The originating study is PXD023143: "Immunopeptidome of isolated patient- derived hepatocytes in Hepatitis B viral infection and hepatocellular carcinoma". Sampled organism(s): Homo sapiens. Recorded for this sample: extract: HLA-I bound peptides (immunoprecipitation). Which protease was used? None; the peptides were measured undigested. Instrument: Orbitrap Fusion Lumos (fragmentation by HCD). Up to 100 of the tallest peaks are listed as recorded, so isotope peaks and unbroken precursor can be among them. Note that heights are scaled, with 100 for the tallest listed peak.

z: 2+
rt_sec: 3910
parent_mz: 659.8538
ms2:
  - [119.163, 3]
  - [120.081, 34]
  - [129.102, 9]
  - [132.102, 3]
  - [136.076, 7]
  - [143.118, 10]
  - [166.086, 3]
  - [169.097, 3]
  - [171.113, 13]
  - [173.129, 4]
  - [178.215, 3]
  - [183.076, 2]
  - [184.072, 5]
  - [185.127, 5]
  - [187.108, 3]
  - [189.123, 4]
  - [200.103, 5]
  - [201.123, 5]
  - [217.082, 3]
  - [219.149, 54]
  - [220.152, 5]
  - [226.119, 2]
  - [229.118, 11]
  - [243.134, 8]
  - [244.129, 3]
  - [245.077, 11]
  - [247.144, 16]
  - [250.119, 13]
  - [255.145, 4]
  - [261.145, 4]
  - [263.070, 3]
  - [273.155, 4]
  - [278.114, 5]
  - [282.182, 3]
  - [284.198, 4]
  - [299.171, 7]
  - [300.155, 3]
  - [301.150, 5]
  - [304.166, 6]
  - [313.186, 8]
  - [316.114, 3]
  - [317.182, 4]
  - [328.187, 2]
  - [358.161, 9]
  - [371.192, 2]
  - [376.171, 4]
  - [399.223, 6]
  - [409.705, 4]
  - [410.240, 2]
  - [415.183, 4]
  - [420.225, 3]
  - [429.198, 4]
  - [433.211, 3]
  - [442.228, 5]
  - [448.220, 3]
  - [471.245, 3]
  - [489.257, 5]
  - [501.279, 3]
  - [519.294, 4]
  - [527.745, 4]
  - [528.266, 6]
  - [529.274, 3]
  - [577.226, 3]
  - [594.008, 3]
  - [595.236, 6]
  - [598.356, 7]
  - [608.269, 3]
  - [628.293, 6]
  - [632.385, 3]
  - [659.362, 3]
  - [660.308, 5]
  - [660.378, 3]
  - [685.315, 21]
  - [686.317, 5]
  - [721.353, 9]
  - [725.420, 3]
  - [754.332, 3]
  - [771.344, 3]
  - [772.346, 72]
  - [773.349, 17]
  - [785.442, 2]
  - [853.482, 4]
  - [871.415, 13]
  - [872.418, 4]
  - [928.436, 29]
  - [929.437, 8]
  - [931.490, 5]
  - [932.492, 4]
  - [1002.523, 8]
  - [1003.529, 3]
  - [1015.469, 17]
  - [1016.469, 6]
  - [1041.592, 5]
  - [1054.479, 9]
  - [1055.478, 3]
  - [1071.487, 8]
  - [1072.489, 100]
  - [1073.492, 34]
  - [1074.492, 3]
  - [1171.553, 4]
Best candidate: NYSKDLPLAQGI
Est. probability: 0.90
Mods: none
Elemental formula: C59H95N15O19
Monoisotopic mass: 1317.6929 Da
Mass error: +0.1 ppm
Matched intensity: 13%
Bonds covered: 8 of 11
Protein match: Alpha-aminoadipic semialdehyde dehydrogenase (ALDH7A1, P49419)
Location: 525-536
Taxon: Homo sapiens
Order not shown by the fragments: N1-Y2, S3-D5
Fragment matches:
| m/z | ion |
|---|---|
| 132.102 | y1 |
| 136.076 | immonium Y |
| 171.113 | y2-H2O |
| 189.123 | y2 |
| 250.119 | a2 |
| 278.114 | b2 |
| 299.171 | y3-H2O |
| 300.155 | y3-NH3 |
| 317.182 | y3 |
| 371.192 | y4-NH3 |
| 409.705 | b7(2+) |
| 598.356 | y6 |
| 608.269 | b5 |
| 721.353 | b6 |
| 931.490 | b8 |
| 932.492 | b8 13C |
| 1002.523 | b9 |
| 1003.529 | b9 13C |
| 1041.592 | y10 |